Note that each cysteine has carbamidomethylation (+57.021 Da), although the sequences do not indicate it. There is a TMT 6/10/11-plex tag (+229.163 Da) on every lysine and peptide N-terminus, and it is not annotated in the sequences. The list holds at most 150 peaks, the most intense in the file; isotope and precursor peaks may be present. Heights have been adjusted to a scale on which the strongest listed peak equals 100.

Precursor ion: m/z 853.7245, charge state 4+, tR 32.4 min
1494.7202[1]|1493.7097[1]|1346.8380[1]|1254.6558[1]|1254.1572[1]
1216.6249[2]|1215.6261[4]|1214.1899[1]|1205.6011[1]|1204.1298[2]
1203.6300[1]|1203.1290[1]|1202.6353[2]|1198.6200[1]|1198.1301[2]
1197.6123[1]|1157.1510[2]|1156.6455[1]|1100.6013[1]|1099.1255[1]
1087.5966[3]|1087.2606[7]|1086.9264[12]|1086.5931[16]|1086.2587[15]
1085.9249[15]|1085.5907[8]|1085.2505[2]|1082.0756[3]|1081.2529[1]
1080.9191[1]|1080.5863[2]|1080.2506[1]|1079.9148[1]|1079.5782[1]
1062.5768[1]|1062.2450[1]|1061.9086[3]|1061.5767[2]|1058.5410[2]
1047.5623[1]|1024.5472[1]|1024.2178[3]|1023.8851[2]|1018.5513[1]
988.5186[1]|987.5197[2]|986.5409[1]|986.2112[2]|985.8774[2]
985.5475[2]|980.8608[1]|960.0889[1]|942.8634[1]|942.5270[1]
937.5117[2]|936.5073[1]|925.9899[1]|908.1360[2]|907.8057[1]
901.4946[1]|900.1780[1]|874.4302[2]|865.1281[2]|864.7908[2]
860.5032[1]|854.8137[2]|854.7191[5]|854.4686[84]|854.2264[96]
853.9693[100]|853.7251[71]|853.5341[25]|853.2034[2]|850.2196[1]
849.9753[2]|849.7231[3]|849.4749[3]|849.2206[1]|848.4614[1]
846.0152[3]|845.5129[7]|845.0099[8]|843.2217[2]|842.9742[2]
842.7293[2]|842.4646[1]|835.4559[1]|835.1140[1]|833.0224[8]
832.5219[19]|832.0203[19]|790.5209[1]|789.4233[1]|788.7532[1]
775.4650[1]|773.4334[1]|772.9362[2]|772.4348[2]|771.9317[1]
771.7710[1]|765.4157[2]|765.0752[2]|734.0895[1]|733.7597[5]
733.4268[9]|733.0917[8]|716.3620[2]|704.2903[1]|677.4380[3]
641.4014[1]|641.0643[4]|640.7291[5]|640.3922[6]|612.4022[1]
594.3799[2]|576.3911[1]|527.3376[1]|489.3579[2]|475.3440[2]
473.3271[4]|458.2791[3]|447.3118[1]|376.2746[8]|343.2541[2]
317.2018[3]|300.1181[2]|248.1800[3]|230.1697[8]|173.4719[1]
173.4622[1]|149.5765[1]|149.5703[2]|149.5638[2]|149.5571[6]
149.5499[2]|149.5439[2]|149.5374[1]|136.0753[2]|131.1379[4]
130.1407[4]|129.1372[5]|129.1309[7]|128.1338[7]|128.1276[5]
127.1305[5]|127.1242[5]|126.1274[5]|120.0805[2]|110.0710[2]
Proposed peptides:
* LN[+0.9840]EETGLIDYDKLEETALLYRPK | 0.99
Monoisotopic mass: 3410.8793 Da | Mass error: -3.1 ppm | Explained intensity: 53% | Bond coverage: 14 of 22 | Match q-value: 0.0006 | Organism: Chaetomium thermophilum
Interpreted peaks:
376.27 y1
473.33 y2
960.09 y12++
640.39 y12+++
1099.13 y14++
733.09 y14+++
1156.65 y15++
942.53 y20+++
985.55 y21+++
1023.89 y22+++
343.25 b1
458.28 b2
716.36 b4
874.43 b6
987.52 b7
1100.60 b8
1215.63 b9
1493.71 b11
925.99 b12++
1197.61 b17++
1254.16 b18++
612.40 y3-NH3
775.47 y4-NH3
849.22 precursor-H2O++++
849.47 precursor-NH3++++
853.73 precursor++++
136.08 Imm-Y
230.17 intact tag
126.13 reporter
127.12 reporter
127.13 reporter
128.13 reporter
128.13 reporter
129.13 reporter
129.14 reporter
130.14 reporter
131.14 reporter
640.73 y12+++ iso1
641.06 y12+++ iso2
641.40 y12+++ iso3
733.43 y14+++ iso1
733.76 y14+++ iso2
734.09 y14+++ iso3
849.72 precursor-NH3++++ iso1
849.98 precursor-NH3++++ iso2
850.22 precursor-NH3++++ iso3
853.97 precursor++++ iso1
854.23 precursor++++ iso2
942.86 y20+++ iso1
985.88 y21+++ iso1
986.21 y21+++ iso2
986.54 y21+++ iso3
988.52 b7 iso1
1024.22 y22+++ iso1
1024.55 y22+++ iso2
1157.15 y15++ iso1
1216.62 b9 iso1
1254.66 b18++ iso1
1494.72 b11 iso1

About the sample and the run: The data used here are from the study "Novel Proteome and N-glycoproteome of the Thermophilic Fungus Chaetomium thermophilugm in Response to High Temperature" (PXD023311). Organism(s): Thermochaetoides thermophila. Sample details: strain: CGMCC 3.17990; material: mycelium; medium: CCM medium; time: 3 days growth; temperature: 30, 50 and 55 °C mixed in one TMT set; fraction: 17. The enzyme used for digestion was trypsin. Instrument used: Q Exactive Plus. Fragmentation used: HCD.